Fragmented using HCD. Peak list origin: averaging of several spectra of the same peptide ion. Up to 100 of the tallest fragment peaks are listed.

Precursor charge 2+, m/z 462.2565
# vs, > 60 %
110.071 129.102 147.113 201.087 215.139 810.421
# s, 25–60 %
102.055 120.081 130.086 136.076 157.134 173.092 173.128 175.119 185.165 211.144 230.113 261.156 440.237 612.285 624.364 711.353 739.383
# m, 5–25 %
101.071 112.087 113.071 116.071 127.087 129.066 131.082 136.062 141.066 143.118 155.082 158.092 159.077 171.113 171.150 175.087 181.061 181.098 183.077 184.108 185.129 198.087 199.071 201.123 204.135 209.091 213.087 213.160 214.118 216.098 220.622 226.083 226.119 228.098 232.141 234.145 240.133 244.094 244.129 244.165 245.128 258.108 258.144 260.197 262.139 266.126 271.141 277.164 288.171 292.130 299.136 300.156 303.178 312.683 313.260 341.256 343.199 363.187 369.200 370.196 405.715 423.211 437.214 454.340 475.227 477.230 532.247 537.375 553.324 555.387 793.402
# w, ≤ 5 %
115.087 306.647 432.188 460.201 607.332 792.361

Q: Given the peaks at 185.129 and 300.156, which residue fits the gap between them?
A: That is a gap of 115.027, so it matches aspartate (D) (residue mass 115.027).

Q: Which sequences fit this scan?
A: IADAIHQR
Certainty: 0.99
Other possibilities: none in contention

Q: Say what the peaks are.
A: imm(Q) 101.071, imm(H) 110.071, imm(R-NH3) 112.087, a2 157.134, y1-NH3 158.092, y1 175.119, b2 185.129, internal ADA 258.108, y4^2+ 277.164, b3 300.156, y2 303.178, y5^2+ 312.683, y6^2+ 370.196, y7^2+ 405.715, y3-NH3 423.211, internal DAIH 437.214, y3 440.237, y4 553.324, y5-NH3 607.332, y5 624.364, y6 739.383, y7-NH3 793.402, y7 810.421

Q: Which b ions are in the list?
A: b2 and b3.

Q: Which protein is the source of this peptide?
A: Uncharacterized NAD(P)H oxidoreductase YcaK (ycaK, P43340), residues 22 to 29.